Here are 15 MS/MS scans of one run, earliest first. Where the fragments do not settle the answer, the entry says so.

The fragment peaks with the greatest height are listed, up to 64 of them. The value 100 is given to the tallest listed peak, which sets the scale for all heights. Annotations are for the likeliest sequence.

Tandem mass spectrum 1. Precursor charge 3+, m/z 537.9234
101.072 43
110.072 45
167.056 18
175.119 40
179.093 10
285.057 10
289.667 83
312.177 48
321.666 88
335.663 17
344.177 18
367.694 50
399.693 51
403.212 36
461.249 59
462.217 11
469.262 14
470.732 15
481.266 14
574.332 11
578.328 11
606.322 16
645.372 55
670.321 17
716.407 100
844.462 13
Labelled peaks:
- y1, 175.12
- y4, 461.25
- y5, 574.33
- y6, 645.37
- y7, 716.41
- y8, 844.46
- b4-H3PO4, 670.32
- b4-H3PO4^2, 335.66
- b5-H3PO4^2, 399.69
- b7-H3PO4^2, 470.73
- imm Q, 101.07
- imm H, 110.07
Assignment: (tmt)-SM(ox)S(ph)HQAAIASQR
Assignment confidence: possible, 55%
Runners-up: (tmt)-S(ph)M(ox)SHQAAIASQR - possible, 45%
The fragments leave the site open.
From protein: Vacuolar protein sorting-associated protein 26B (Vps26b, Q8C0E2) | Protein's organism: Mus musculus

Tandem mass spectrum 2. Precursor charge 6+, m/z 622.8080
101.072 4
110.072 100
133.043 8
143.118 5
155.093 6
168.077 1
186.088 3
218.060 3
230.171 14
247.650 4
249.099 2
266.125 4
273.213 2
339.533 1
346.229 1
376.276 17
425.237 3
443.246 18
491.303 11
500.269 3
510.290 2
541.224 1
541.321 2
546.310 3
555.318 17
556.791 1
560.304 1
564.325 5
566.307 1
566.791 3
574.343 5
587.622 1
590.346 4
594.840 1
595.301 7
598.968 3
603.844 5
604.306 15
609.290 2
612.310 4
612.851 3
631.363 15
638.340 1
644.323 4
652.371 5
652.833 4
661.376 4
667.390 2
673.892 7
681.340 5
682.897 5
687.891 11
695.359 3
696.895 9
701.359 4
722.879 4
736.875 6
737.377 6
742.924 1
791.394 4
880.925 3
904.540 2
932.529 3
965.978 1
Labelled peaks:
- y1, 376.28
- y2, 491.30
- y3, 638.34
- y4, 695.36
- b3, 541.22
- b10^2, 604.31
- b11^2, 652.83
- b12^2, 701.36
- b13^2, 736.88
- b16^3, 598.97
- y3-CH4SO, 574.34
- y4-CH4SO, 631.36
- y5-CH4SO, 791.39
- b3-H3PO4, 443.25
- b9-H2O^2, 566.79
- b10-H3PO4^2, 555.32
- b10-H2O^2, 595.30
- b11-H3PO4^2, 603.84
- b11-NH3^2, 644.32
- b12-H3PO4^2, 652.37
- b13-H3PO4^2, 687.89
- a2, 346.23
- QG internal, 186.09
- C(cam)G internal, 218.06
- HQ internal, 266.13
- imm Q, 101.07
- imm H, 110.07
- imm C(cam), 133.04
- cleaved tag, 230.17
- b13^2+i, 737.38
Assignment: (tmt)-GSS(ph)PIRGVSGPPAHQGLGGPGHRPSSHC(cam)GM(ox)DK(tmt)
Assignment confidence: likely, 70%
Runners-up: (tmt)-GS(ph)SPIRGVSGPPAHQGLGGPGHRPSSHC(cam)GM(ox)DK(tmt) - unlikely, 15%
The fragments leave the site open.
From protein: Tsc22 domain family, member 4 (Tsc22d4, D3YZZ4) | Protein's organism: Mus musculus

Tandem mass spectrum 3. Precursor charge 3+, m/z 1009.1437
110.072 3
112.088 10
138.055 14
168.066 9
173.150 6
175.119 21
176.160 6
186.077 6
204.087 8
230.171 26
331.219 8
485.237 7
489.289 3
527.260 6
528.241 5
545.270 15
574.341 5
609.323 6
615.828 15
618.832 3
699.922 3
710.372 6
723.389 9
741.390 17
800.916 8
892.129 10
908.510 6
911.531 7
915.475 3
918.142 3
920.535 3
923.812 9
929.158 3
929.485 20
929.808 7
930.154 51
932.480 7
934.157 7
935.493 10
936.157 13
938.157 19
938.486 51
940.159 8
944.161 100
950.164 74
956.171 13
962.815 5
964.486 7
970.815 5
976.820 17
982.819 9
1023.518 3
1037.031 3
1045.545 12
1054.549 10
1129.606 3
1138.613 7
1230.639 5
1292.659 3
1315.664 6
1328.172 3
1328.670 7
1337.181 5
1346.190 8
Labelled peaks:
- y1, 175.12
- y5, 545.27
- y7, 741.39
- b1, 331.22
- b3, 489.29
- b5, 723.39
- y5-H2O, 527.26
- y5-NH3, 528.24
- y10-H3PO4, 964.49
- y12-H3PO4^2, 609.32
- b10-H3PO4, 1230.64
- b10-H3PO4^2, 615.83
- imm R-NH3, 112.09
- cleaved tag, 230.17
Assignment: (tmt)-TGTFSPQRGS(ph)PTPSPRPGS(ph)PVPGSER
Assignment confidence: likely, 70%
Runners-up: (tmt)-TGTFSPQRGS(ph)PT(ph)PSPRPGSPVPGSER - unlikely, 10%
The fragments leave the site open.

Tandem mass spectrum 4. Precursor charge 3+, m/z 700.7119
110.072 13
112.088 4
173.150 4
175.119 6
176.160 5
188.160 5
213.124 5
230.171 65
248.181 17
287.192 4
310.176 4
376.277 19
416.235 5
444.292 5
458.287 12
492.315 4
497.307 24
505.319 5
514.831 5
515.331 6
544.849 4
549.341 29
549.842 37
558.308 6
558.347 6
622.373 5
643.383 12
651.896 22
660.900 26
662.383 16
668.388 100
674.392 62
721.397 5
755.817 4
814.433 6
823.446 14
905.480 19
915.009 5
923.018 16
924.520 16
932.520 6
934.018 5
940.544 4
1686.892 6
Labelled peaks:
- y1, 376.28
- y2, 505.32
- y4, 721.40
- y6, 905.48
- b1, 287.19
- b2, 416.24
- b4, 558.31
- b5^2, 458.29
- b6^2, 514.83
- b7-H3PO4^2, 549.34
- cleaved tag, 230.17
- b6^2+i, 515.33
- b7-H3PO4^2+i, 549.84
Assignment: (tmt)-GEAAK(tmt)LS(ph)PSSEEK(tmt)
Assignment confidence: confident, 99%
Mods: a TMT 6/10/11-plex tag on the N-terminus, a TMT 6/10/11-plex tag on K5, phosphorylation on S7 and a TMT 6/10/11-plex tag on K13 | Elemental formula: C79[13C]12H154N18[15N]3O32P | Monoisotopic mass: 2099.1120 Da | Precursor error: +0.9 ppm | Bonds covered: 9 of 12 | From protein: DnaJ homolog subfamily B member 2 (Dnajb2, Q9QYI5) | Protein's organism: Mus musculus

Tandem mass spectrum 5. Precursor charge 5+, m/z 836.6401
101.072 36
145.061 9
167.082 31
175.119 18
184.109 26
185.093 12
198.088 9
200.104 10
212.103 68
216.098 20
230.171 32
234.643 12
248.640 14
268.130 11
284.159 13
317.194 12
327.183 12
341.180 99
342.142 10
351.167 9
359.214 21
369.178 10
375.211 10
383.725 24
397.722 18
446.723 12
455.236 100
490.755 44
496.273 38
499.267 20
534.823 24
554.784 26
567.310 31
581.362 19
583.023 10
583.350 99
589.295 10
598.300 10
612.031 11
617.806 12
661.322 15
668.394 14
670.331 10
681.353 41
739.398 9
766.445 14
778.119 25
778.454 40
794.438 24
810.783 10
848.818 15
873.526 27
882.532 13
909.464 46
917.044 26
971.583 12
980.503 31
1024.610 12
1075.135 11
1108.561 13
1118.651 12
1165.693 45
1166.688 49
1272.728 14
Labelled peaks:
- y1, 175.12
- y3, 317.19
- y7, 971.58
- y8^2, 534.82
- y9, 1165.69
- y9^2, 583.35
- y19^3, 810.78
- b1, 359.21
- b2, 496.27
- b2^2, 248.64
- b3, 567.31
- b3^2, 284.16
- b4, 681.35
- b4^2, 341.18
- b5, 794.44
- b5^2, 397.72
- b6, 909.46
- b6^2, 455.24
- b7, 980.50
- b7^2, 490.76
- b8, 1108.56
- b8^2, 554.78
- b9^2, 598.30
- b11^2, 670.33
- y13-H3PO4^2, 873.53
- y14-H3PO4^2, 917.04
- b6-NH3^2, 446.72
- b9-H2O^2, 589.30
- b10-H2O^2, 617.81
- b11-H2O^2, 661.32
- a5, 766.45
- SG internal, 145.06
- PS-H2O internal, 167.08
- PN-CO internal, 184.11
- PS internal, 185.09
- QS-H2O internal, 198.09
- AQ internal, 200.10
- PN internal, 212.10
- QS internal, 216.10
- imm Q, 101.07
- cleaved tag, 230.17
- y9+i, 1166.69
Assignment: (tmt)-EHANIDAQSGSQAPNPSTTISPGK(tmt)S(ph)PPPAK(tmt)EAAR
Assignment confidence: likely, 65%
Runners-up: (tmt)-EHANIDAQSGSQAPNPSTTIS(ph)PGK(tmt)SPPPAK(tmt)EAAR - unlikely, 25%
The fragments leave the site open.
From protein: NAD-dependent protein deacetylase sirtuin-2 (Sirt2, Q8VDQ8) | Protein's organism: Mus musculus

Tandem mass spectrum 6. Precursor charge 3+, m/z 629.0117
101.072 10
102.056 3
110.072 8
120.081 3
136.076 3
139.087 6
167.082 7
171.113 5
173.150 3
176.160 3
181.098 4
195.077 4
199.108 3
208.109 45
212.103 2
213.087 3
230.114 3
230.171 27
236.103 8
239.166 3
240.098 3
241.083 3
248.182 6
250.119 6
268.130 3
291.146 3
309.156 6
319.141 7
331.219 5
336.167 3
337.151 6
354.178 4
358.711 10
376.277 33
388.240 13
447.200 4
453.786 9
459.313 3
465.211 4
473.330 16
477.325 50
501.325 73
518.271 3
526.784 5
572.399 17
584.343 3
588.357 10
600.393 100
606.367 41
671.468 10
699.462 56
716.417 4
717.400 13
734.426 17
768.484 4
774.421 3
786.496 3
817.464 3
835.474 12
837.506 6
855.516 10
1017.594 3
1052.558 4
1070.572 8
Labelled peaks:
- y1, 376.28
- y2, 477.33
- y2^2, 239.17
- y3, 606.37
- y4, 734.43
- y5, 835.47
- b1, 331.22
- b2, 388.24
- b3, 501.33
- b4, 600.39
- b5, 699.46
- b6, 786.50
- y2-H2O, 459.31
- y3-H2O, 588.36
- y4-H2O, 716.42
- y4-NH3, 717.40
- y4-H2O^2, 358.71
- y5-H2O, 817.46
- b6-H2O, 768.48
- b7-H3PO4, 855.52
- a3, 473.33
- a4, 572.40
- a5, 671.47
- GL internal, 171.11
- PT-H2O internal, 181.10
- PT internal, 199.11
- TQ-H2O internal, 212.10
- TQ internal, 230.11
- imm Q, 101.07
- imm E, 102.06
- cleaved tag, 230.17
Assignment: (tmt)-TGLVVSS(ph)PTQETK(tmt)
Assignment confidence: confident, 98%
Mods: a TMT 6/10/11-plex tag on the N-terminus, phosphorylation on S7 and a TMT 6/10/11-plex tag on K13 | Elemental formula: C73[13C]8H140N17[15N]2O29P | Monoisotopic mass: 1884.0011 Da | Precursor error: +6.4 ppm | Bonds covered: 11 of 12 | From protein: Transmembrane protein 19 (Tmem19, Q91W52) | Protein's organism: Mus musculus

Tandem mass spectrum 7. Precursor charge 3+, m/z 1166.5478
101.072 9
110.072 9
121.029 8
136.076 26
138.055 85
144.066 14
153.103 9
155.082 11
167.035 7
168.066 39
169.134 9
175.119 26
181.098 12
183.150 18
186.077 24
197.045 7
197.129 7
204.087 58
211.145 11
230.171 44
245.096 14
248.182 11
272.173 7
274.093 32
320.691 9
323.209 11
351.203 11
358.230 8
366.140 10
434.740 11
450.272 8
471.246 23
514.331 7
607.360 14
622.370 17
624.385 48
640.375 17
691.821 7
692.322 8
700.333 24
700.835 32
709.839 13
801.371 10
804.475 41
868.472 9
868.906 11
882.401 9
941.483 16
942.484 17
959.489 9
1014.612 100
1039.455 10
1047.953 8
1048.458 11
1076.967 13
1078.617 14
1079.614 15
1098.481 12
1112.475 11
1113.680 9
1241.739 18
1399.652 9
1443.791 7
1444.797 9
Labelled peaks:
- y1, 175.12
- y6, 624.39
- y8, 868.47
- y8^2, 434.74
- y10, 1078.62
- b1, 358.23
- b2, 514.33
- b6, 1039.46
- y6-NH3, 607.36
- y8-CH4SO, 804.48
- y10-CH4SO, 1014.61
- y11-CH4SO, 1113.68
- y13-CH4SO, 1241.74
- y15-CH4SO, 1443.79
- b4-H3PO4, 640.38
- b4-H3PO4^2, 320.69
- b6-H3PO4, 941.48
- b6-H3PO4^2, 471.25
- b10-H3PO4, 1399.65
- b10-H3PO4^2, 700.33
- b14-H3PO4^2, 882.40
- b17-H3PO4^2, 1047.95
- PGPV internal, 351.20
- PGPVV internal, 450.27
- imm Q, 101.07
- imm Y, 136.08
- cleaved tag, 230.17
- b10-H3PO4^2+i, 700.84
- b6-H3PO4+i, 942.48
- b17-H3PO4^2+i, 1048.46
- y10+i, 1079.61
- y15-CH4SO+i, 1444.80
Assignment: (tmt)-QRGS(ph)WDSQQDGSGYESDGAVPLPM(ox)PGPVVR
Assignment confidence: probable, 90%
Mods: a TMT 6/10/11-plex tag on the N-terminus, phosphorylation on S4 and oxidation on M24 | Elemental formula: C143[13C]4H227N41[15N]O53PS | Monoisotopic mass: 3496.5922 Da | Precursor error: +8.4 ppm | Bonds covered: 7 of 29 | From protein: Rho GTPase-activating protein 39 (Arhgap39, P59281) | Protein's organism: Mus musculus

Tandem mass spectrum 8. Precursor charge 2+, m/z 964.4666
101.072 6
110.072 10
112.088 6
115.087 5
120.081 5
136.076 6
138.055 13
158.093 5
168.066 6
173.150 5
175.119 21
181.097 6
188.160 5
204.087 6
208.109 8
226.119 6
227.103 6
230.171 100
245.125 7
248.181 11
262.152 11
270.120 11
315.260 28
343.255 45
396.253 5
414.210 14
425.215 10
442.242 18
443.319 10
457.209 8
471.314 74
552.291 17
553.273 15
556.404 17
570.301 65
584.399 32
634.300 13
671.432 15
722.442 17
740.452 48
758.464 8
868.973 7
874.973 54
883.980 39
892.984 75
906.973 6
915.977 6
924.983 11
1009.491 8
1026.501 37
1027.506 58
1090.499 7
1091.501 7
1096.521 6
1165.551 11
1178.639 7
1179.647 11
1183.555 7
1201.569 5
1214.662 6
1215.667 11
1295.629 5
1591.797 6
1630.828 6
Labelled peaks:
- y1, 175.12
- y2, 262.15
- y5, 634.30
- y9, 1090.50
- b1, 343.26
- b2, 471.31
- b3, 584.40
- b4, 671.43
- y1-NH3, 158.09
- y2-NH3, 245.13
- y4-CH4SO, 442.24
- y5-CH4SO, 570.30
- y9-CH4SO, 1026.50
- b5-H3PO4, 740.45
- a1, 315.26
- a2, 443.32
- a3, 556.40
- PPFD internal, 457.21
- imm Q, 101.07
- imm R-NH3, 112.09
- imm F, 120.08
- cleaved tag, 230.17
- y9+i, 1091.50
Assignment: (tmt)-LQISS(ph)PPFDQPM(ox)SR
Assignment confidence: confident, 98%
Mods: a TMT 6/10/11-plex tag on the N-terminus, phosphorylation on S5 and oxidation on M12 | Elemental formula: C78[13C]4H132N20[15N]O28PS | Monoisotopic mass: 1926.9114 Da | Precursor error: +3.8 ppm | Bonds covered: 8 of 13 | From protein: Cyclin-dependent kinase 17 (Cdk17, Q8K0D0) | Protein's organism: Mus musculus

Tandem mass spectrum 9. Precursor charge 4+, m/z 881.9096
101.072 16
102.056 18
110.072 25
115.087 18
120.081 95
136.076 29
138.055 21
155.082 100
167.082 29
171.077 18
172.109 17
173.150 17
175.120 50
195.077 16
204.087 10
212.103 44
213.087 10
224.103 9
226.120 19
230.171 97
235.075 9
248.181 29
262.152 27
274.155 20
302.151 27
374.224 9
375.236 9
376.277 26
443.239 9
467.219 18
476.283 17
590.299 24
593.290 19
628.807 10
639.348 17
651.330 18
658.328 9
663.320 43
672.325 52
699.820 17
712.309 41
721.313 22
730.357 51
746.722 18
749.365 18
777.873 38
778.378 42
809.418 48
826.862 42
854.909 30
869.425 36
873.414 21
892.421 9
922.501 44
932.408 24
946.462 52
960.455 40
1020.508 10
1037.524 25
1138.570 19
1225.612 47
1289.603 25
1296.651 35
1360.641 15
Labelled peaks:
- y1, 175.12
- y2, 262.15
- y3, 375.24
- y4, 476.28
- y5, 639.35
- y7, 873.41
- y11, 1289.60
- y12, 1360.64
- b2, 374.22
- b4, 590.30
- b12^2, 721.31
- b15^2, 826.86
- b18^2, 932.41
- y7-CH4SO, 809.42
- y8-CH4SO, 922.50
- y9-CH4SO, 1037.52
- y10-CH4SO, 1138.57
- y11-CH4SO, 1225.61
- y12-CH4SO, 1296.65
- b6-H3PO4, 730.36
- b10-H3PO4^2, 593.29
- b11-H3PO4^2, 628.81
- b12-H3PO4^2, 672.33
- b12-H2O^2, 712.31
- b14-H3PO4^2, 749.37
- b15-H3PO4^2, 777.87
- b17-H3PO4^2, 854.91
- b20-H3PO4^2, 960.46
- PG internal, 155.08
- PGG internal, 212.10
- SM(ox) internal, 235.08
- PGF internal, 302.15
- imm E, 102.06
- imm F, 120.08
- imm Y, 136.08
- cleaved tag, 230.17
- b15-H3PO4^2+i, 778.38
Assignment: (tmt)-GSSEAS(ph)PSRDASPGGPGGPGFASTDISM(ox)YTLSR
Assignment confidence: probable, 95%
Mods: a TMT 6/10/11-plex tag on the N-terminus, phosphorylation on S6 and oxidation on M28 | Elemental formula: C141[13C]4H228N40[15N]O57PS | Monoisotopic mass: 3523.5766 Da | Precursor error: +9.3 ppm | Bonds covered: 13 of 32 | From protein: Voltage-dependent calcium channel gamma-8 subunit (Cacng8, Q8VHW2) | Protein's organism: Mus musculus

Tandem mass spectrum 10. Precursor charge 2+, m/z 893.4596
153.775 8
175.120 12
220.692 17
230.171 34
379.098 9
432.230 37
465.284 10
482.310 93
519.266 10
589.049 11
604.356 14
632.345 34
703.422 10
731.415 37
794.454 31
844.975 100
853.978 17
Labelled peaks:
- y1, 175.12
- y4, 482.31
- b2, 432.23
- b3, 519.27
- b4, 632.35
- b5, 731.42
- y4-NH3, 465.28
- a4, 604.36
- a5, 703.42
- cleaved tag, 230.17
Assignment: (tmt)-SDSLVPGTHT(ph)PPIR
Assignment confidence: likely, 70%
Runners-up: (tmt)-SDSLVPGT(ph)HTPPIR - unlikely, 20%
The fragments leave the site open.
From protein: Phosphatase and actin regulator 1 (Phactr1, Q2M3X8) | Protein's organism: Mus musculus

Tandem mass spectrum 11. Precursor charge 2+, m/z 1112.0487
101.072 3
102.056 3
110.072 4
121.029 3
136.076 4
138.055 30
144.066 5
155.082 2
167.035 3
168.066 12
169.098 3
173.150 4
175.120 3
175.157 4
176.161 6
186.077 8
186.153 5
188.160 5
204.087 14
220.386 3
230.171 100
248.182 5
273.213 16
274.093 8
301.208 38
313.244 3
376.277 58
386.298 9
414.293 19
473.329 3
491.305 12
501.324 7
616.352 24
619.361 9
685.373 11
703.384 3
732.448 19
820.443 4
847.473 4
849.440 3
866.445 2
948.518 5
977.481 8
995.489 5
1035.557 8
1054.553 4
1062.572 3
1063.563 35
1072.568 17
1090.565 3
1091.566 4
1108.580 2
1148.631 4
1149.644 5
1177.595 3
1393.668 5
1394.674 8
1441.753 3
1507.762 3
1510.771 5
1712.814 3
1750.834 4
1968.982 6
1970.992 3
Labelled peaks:
- y1, 376.28
- y2, 491.31
- y3, 619.36
- y4, 732.45
- y5, 847.47
- y6, 948.52
- b1, 301.21
- b2, 414.29
- b3, 501.32
- b4, 616.35
- b5, 703.38
- b6, 866.45
- b7, 995.49
- b8, 1108.58
- b5-H2O, 685.37
- b7-H2O, 977.48
- b8-H2O, 1090.57
- b9-H3PO4, 1177.60
- b11-H3PO4, 1393.67
- a1, 273.21
- a2, 386.30
- a3, 473.33
- imm Q, 101.07
- imm E, 102.06
- imm Y, 136.08
- cleaved tag, 230.17
- b8-H2O+i, 1091.57
- b11-H3PO4+i, 1394.67
Assignment: (tmt)-ALSDSYELS(ph)TDLQDK(tmt)
Assignment confidence: probable, 85%
Runners-up: (tmt)-ALSDS(ph)YELSTDLQDK(tmt) - unlikely, 10%
The fragments leave the site open.
Mods: a TMT 6/10/11-plex tag on the N-terminus, phosphorylation on S9 and a TMT 6/10/11-plex tag on K15 | Elemental formula: C87[13C]8H154N19[15N]2O37P | Monoisotopic mass: 2222.0761 Da | Precursor error: +3.0 ppm | Bonds covered: 14 of 14 | From protein: IQ motif and SEC7 domain-containing protein 2 (Iqsec2, Q5DU25) | Protein's organism: Mus musculus

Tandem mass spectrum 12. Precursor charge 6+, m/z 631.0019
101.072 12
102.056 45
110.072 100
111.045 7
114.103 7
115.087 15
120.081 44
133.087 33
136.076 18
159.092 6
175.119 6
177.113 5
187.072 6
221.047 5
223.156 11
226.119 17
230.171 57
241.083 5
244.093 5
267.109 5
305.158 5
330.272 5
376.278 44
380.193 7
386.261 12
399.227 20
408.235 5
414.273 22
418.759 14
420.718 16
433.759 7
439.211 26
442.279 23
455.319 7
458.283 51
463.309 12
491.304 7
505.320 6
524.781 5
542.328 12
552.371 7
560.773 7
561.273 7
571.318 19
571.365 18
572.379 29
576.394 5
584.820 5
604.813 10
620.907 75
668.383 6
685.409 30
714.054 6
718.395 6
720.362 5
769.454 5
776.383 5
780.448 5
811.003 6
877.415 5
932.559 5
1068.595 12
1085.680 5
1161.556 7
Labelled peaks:
- y1, 376.28
- y2, 491.30
- y6^2, 572.38
- y7^2, 620.91
- y7^3, 414.27
- b2, 458.28
- b3, 571.37
- b4, 685.41
- b4-NH3, 668.38
- HLE internal, 380.19
- PPK(tmt) internal, 552.37
- PQHLEL internal, 718.40
- imm Q, 101.07
- imm E, 102.06
- imm H, 110.07
- cleaved tag, 230.17
Assignment: (tmt)-LDLNM(ox)LS(ph)DSENPQHLELHEPPK(tmt)VVDK(tmt)
Assignment confidence: possible, 55%
Runners-up: (tmt)-LDLNM(ox)LSDS(ph)ENPQHLELHEPPK(tmt)VVDK(tmt) - unlikely, 35%
The fragments leave the site open.
From protein: Protein piccolo (Pclo, Q9QYX7) | Protein's organism: Mus musculus

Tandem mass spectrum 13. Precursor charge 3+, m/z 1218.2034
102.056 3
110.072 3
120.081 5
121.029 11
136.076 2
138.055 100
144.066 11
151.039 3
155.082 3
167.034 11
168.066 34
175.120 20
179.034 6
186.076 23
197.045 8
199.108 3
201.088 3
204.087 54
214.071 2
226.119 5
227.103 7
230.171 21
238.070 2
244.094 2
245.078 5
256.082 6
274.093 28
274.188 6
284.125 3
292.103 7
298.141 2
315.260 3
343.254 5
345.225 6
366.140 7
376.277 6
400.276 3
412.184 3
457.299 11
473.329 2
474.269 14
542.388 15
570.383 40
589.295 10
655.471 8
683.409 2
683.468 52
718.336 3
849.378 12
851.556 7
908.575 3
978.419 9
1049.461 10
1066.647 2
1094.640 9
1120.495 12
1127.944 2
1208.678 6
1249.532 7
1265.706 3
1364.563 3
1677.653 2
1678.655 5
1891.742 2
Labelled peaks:
- y1, 175.12
- y2, 274.19
- y3, 345.23
- y4, 474.27
- y5, 589.30
- y6, 718.34
- y7, 849.38
- y8, 978.42
- y9, 1049.46
- y10, 1120.50
- y11, 1249.53
- y12, 1364.56
- b1, 343.25
- b2, 400.28
- b3, 457.30
- b4, 570.38
- b5, 683.47
- b7, 851.56
- b8, 908.58
- b10, 1094.64
- b11, 1208.68
- b12, 1265.71
- y15-H3PO4, 1677.65
- y17-H3PO4, 1891.74
- a1, 315.26
- a4, 542.39
- a5, 655.47
- a10, 1066.65
- PAG internal, 226.12
- GGE internal, 244.09
- GPE internal, 284.13
- PEA internal, 298.14
- PAGGE internal, 412.18
- imm E, 102.06
- cleaved tag, 230.17
Assignment: (tmt)-LGGLLPAGGENGPEATDVS(ph)DEDEAAEMEDEAVR
Assignment confidence: likely, 70%
Runners-up: (tmt)-LGGLLPAGGENGPEAT(ph)DVSDEDEAAEMEDEAVR - unlikely, 25%
The fragments leave the site open.
From protein: 1-phosphatidylinositol 4,5-bisphosphate phosphodiesterase delta-1 (Plcd1, Q8R3B1) | Protein's organism: Mus musculus

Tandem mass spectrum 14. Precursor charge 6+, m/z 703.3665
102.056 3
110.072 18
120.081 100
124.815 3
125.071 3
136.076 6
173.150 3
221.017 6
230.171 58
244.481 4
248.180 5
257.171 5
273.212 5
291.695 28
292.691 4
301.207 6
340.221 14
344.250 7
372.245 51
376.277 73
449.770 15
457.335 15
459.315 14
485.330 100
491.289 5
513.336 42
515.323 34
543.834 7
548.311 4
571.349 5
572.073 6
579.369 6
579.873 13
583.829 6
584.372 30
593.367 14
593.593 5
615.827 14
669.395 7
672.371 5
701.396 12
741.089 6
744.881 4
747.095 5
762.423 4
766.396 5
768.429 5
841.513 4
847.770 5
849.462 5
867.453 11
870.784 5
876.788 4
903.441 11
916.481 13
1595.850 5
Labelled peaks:
- y1, 376.28
- y2, 513.34
- y2^2, 257.17
- y3, 584.37
- y3^2, 292.69
- y6, 841.51
- y7^2, 449.77
- y10^2, 615.83
- y11^2, 672.37
- b1, 301.21
- b2, 372.25
- b3, 485.33
- y10-CH4SO^2, 583.83
- a1, 273.21
- a2, 344.25
- a3, 457.34
- imm E, 102.06
- imm H, 110.07
- imm F, 120.08
- imm Y, 136.08
- cleaved tag, 230.17
Assignment: (tmt)-AAIPPPVYEEPDRPRS(ph)PTGPSNSFLANM(ox)GGTVAHK(tmt)
Assignment confidence: possible, 40%
Runners-up: (tmt)-AAIPPPVY(ph)EEPDRPRSPTGPSNSFLANM(ox)GGTVAHK(tmt) - unlikely, 25%; (tmt)-AAIPPPVYEEPDRPRSPTGPSNS(ph)FLANM(ox)GGTVAHK(tmt) - unlikely, 10%; (tmt)-AAIPPPVYEEPDRPRSPTGPS(ph)NSFLANM(ox)GGTVAHK(tmt) - unlikely, 10%
The fragments leave the site open.
From protein: Splicing factor 45 (Rbm17, Q8JZX4) | Protein's organism: Mus musculus

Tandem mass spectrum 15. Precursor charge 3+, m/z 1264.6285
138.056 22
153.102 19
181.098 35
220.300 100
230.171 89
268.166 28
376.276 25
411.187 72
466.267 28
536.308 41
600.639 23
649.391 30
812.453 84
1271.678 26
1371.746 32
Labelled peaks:
- y1, 376.28
- y2, 536.31
- y3, 649.39
- y4, 812.45
- y18^2, 1271.68
- PPTD internal, 411.19
- cleaved tag, 230.17
Assignment: (ac)-SALT(ph)PPTDM(ox)PTPTTDK(tmt)ITQAAMETIYLC(cam)K(tmt)
Assignment confidence: possible, 40%
Runners-up: (ac)-SALTPPTDM(ox)PT(ph)PTTDK(tmt)ITQAAMETIYLC(cam)K(tmt) - unlikely, 10%
The fragments leave the site open.

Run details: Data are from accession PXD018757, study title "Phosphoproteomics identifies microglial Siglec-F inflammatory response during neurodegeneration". Sample species: Mus musculus. The sample: method: TMT labelled, phosphopeptide enrichment, LC-MS/MS. Proteins were proteolysed with trypsin. The experiment used HCD for fragmentation.